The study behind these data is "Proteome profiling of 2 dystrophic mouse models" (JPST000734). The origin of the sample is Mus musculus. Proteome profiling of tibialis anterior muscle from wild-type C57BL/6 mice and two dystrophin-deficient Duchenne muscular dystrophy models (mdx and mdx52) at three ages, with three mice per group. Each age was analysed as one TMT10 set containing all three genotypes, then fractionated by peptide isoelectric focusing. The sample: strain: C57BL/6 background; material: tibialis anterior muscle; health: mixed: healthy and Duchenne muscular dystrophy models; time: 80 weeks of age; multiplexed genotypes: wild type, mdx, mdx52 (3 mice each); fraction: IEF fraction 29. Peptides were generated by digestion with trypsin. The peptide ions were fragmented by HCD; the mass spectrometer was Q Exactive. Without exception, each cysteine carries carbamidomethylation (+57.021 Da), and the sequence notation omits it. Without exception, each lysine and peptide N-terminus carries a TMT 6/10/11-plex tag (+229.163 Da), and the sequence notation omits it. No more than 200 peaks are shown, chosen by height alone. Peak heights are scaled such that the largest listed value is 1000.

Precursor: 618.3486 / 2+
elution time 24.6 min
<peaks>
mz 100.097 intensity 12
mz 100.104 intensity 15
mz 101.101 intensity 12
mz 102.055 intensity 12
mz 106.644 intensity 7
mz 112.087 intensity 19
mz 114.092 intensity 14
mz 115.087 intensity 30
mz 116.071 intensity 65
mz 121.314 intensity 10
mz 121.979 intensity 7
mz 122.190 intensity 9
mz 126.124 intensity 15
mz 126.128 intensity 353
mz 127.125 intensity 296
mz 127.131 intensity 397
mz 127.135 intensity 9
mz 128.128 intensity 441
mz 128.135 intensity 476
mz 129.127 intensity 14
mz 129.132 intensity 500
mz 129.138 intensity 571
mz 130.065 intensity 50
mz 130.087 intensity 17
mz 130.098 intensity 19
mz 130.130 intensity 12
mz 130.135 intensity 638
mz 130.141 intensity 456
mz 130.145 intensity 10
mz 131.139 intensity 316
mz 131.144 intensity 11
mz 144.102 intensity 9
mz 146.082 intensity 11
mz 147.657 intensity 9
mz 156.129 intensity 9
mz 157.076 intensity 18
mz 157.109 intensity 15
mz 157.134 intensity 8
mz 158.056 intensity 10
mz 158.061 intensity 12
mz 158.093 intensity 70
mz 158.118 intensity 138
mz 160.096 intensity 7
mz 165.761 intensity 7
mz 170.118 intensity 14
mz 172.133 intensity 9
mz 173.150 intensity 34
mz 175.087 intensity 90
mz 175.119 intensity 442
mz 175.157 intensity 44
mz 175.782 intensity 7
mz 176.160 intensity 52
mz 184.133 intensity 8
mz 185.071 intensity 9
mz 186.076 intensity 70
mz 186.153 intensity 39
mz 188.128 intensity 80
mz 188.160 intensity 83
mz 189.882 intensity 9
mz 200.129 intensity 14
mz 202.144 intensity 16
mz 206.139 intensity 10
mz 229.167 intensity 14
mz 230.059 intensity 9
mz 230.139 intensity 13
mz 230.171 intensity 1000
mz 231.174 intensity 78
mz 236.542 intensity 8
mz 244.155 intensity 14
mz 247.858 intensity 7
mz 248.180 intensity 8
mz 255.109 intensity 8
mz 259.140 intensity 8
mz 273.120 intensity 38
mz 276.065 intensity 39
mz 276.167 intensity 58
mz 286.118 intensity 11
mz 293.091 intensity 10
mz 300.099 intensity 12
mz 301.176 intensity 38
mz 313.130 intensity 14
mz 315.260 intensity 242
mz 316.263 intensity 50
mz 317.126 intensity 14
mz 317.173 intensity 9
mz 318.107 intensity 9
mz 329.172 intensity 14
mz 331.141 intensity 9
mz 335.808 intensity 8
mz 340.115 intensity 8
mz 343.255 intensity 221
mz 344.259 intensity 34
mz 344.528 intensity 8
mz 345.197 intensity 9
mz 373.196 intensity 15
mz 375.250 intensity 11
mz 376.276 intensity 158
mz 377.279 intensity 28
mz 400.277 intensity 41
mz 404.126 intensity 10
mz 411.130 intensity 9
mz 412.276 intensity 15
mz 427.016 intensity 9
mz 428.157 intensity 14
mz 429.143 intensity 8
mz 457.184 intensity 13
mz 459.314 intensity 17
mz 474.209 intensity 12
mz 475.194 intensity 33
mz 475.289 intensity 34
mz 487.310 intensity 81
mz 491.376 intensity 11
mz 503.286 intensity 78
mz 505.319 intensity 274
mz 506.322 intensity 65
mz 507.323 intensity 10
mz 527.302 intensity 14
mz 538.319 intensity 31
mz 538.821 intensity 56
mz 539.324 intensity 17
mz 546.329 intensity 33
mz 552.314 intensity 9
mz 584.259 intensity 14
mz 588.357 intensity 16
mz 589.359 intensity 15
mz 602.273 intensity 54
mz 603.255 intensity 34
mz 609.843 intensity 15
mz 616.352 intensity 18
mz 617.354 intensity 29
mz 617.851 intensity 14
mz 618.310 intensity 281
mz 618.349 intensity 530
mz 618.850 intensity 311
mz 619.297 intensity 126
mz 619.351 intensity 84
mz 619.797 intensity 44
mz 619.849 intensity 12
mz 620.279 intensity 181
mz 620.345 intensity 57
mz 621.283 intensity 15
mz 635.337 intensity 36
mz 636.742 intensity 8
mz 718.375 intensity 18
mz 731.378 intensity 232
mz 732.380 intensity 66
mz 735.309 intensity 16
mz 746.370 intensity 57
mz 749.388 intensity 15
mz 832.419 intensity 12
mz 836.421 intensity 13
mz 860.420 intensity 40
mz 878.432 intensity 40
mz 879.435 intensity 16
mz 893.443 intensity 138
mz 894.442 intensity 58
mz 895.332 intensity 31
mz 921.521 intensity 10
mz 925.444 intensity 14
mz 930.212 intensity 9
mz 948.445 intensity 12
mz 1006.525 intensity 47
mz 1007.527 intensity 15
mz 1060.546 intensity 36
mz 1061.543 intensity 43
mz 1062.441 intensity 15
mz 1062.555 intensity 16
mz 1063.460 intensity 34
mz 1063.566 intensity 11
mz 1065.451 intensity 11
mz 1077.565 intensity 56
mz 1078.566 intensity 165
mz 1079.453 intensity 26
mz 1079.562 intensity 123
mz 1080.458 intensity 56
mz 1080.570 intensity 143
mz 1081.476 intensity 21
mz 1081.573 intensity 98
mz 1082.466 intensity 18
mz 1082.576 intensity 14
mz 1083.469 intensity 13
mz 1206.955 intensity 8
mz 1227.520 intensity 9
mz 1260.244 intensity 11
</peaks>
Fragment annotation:
  376.276 y1
  505.319 y2
  620.345 y3
  749.388 y4
  836.421 y5
  893.443 y6
  343.255 b1
  400.277 b2
  487.310 b3
  616.352 b4
  731.378 b5
  860.420 b6
  315.260 a1
  459.314 a3
  588.357 a4
  618.349 precursor++
  102.055 Imm-E
  230.171 tag ion
  126.124 tag reporter
  126.128 tag reporter
  127.125 tag reporter
  127.131 tag reporter
  127.135 tag reporter
  128.128 tag reporter
  128.135 tag reporter
  129.127 tag reporter
  129.132 tag reporter
  129.138 tag reporter
  130.130 tag reporter
  130.135 tag reporter
  130.141 tag reporter
  130.145 tag reporter
  131.139 tag reporter
  131.144 tag reporter
  231.174 tag ion isotope
  316.263 a1 isotope
  344.259 b1 isotope
  377.279 y1 isotope
  506.322 y2 isotope
  507.323 y2 2nd isotope
  618.850 precursor++ isotope
  619.351 precursor++ 2nd isotope
  619.849 precursor++ 3rd isotope
  732.380 b5 isotope
  894.442 y6 isotope
Best hit: IGSEDEK
Probability: 0.99
Could also be: none found
Modifications: only the fixed ones
Elemental formula: C47[13C]8H92N10[15N]2O19
Precursor error: +1.3 ppm
Matched intensity: 65%
Cleavages seen: 6 of 6
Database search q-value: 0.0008
Observed mass: 1234.683 Da
Order taken from the database: none